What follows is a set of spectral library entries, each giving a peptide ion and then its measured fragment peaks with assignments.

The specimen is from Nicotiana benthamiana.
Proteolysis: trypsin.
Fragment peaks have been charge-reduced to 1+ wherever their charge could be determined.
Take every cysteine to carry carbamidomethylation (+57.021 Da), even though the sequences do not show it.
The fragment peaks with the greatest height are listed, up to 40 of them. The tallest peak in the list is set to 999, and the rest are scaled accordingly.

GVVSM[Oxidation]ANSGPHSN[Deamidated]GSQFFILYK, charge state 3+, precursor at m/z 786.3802
2201.032, Intensität 132 [y20]
2101.965, Intensität 438 [y19]
2083.952, Intensität 64 [y19-18]
2037.964, Intensität 276 [y19-64]
2014.933, Intensität 118 [y18]
1950.934, Intensität 52 [y18-64]
1867.897, Intensität 385 [y17]
1796.860, Intensität 107 [y16]
1682.814, Intensität 89 [y15]
1595.784, Intensität 69 [y14]
1304.654, Intensität 157 [y11]
1217.620, Intensität 154 [y10]
1102.593, Intensität 190 [y9]
1001.475, Intensität 39
830.481, Intensität 58 [y6]
683.413, Intensität 74 [y5]
633.295, Intensität 100
536.344, Intensität 77 [y4]
423.260, Intensität 280 [y3]
343.198, Intensität 49 [b4]
310.176, Intensität 344 [y2]
262.119, Intensität 64
256.165, Intensität 231 [b3]
235.075, Intensität 111 [internal SM[Oxidation]]
215.139, Intensität 73
214.693, Intensität 117
211.144, Intensität 208
205.097, Intensität 47
187.108, Intensität 142 [internal VS]
171.076, Intensität 44
159.113, Intensität 94 [internal VS-28]
159.092, Intensität 57
157.097, Intensität 599 [b2]
154.050, Intensität 73
147.113, Intensität 181 [y1]
136.076, Intensität 156 [imm(Y)]
130.086, Intensität 72 [y1-17]
129.102, Intensität 999 [a2]
120.081, Intensität 136 [imm(F)]
110.072, Intensität 61 [imm(H)]
Match probability: 0.99

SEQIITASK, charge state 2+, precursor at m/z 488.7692
821.387, Intensität 71
760.457, Intensität 656 [y7]
743.429, Intensität 411 [y7-17]
742.446, Intensität 281 [y7-18]
632.398, Intensität 646 [y6]
519.314, Intensität 703 [y5]
471.796, Intensität 82
460.741, Intensität 71
458.225, Intensität 70 [b4]
442.731, Intensität 169
426.736, Intensität 71
406.230, Intensität 684 [y4]
381.800, Intensität 112
345.140, Intensität 391 [b3]
305.182, Intensität 257 [y3]
242.150, Intensität 81 [internal QI]
234.145, Intensität 260 [y2]
217.082, Intensität 705 [b2]
216.134, Intensität 70 [y2-18]
215.139, Intensität 79 [internal IT]
214.231, Intensität 64
214.155, Intensität 90 [internal QI-28]
199.071, Intensität 70 [b2-18]
197.129, Intensität 105 [internal IT-18]
189.087, Intensität 999 [a2]
187.144, Intensität 71 [internal IT-28]
175.119, Intensität 141
171.076, Intensität 306
154.050, Intensität 231
147.113, Intensität 199 [y1]
136.076, Intensität 268
130.086, Intensität 99 [y1-17]
130.065, Intensität 64
129.102, Intensität 288 [y1-18]
127.087, Intensität 75
126.055, Intensität 174
120.081, Intensität 75
110.072, Intensität 66
102.055, Intensität 104 [imm(E)]
101.071, Intensität 494 [imm(Q)]
Match probability: 0.99